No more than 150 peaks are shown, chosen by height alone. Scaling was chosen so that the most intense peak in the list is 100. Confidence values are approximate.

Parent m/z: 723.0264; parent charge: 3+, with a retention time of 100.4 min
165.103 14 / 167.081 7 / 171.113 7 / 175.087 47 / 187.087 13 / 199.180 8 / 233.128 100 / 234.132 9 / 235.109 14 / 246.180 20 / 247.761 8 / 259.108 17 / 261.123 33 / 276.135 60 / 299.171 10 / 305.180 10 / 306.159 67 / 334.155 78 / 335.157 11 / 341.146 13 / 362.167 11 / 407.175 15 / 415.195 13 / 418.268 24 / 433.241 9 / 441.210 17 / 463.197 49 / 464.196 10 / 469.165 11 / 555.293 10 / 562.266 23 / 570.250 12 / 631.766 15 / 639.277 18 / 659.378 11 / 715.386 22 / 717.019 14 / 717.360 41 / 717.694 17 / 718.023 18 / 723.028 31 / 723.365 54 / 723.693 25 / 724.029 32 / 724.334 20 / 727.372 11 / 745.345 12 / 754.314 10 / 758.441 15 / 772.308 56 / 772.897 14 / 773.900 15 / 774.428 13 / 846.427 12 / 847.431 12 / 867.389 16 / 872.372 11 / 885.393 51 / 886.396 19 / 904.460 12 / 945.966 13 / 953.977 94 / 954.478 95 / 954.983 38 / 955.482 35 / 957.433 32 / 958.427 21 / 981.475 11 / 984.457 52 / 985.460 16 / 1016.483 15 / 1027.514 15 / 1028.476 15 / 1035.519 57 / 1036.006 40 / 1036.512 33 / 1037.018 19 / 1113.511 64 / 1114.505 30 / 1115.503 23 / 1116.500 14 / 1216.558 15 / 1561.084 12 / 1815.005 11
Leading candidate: PYTNFDAERDALNIETAVK (confidence 0.99)
Elemental formula: C95H147N25O33
Monoisotopic mass: 2166.0593 Da
Mass error: -0.9 ppm
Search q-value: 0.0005
Taxon: Mus musculus
Measured neutral mass: 2166.057 Da
Peak labels:
y2 246.180
y4 418.268
y7 774.428
y13²⁺ 715.386
y14²⁺ 772.897
y15²⁺ 846.427
y17²⁺ 953.977
y18²⁺ 1035.519
b2 261.123
b3 362.167
b11-H2O²⁺ 631.766
b13-H2O²⁺ 745.345
a2 233.128
parent-H2O³⁺ 717.019
parent-NH3³⁺ 717.360
parent³⁺ 723.028
int. ALN 299.171
a2 iso1 234.132
parent-NH3³⁺ iso1 717.694
parent-NH3³⁺ iso2 718.023
parent³⁺ iso1 723.365
parent³⁺ iso2 723.693
parent³⁺ iso3 724.029
y17²⁺ iso1 954.478
y17²⁺ iso2 954.983
y17²⁺ iso3 955.482

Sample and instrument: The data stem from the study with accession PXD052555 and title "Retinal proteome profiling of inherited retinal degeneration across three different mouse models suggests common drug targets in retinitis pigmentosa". In terms of species, the sample is from Mus musculus. Sample details: material: retina; genotype: Pde6b rd10 homozygous; health: retinitis pigmentosa model; time: postnatal day 38; setting: dark rearing to postnatal day 28, then cyclic light rearing for 9 days; sex: male. The protein sample was treated with trypsin for digestion. How were the spectra acquired? On Q Exactive, using HCD.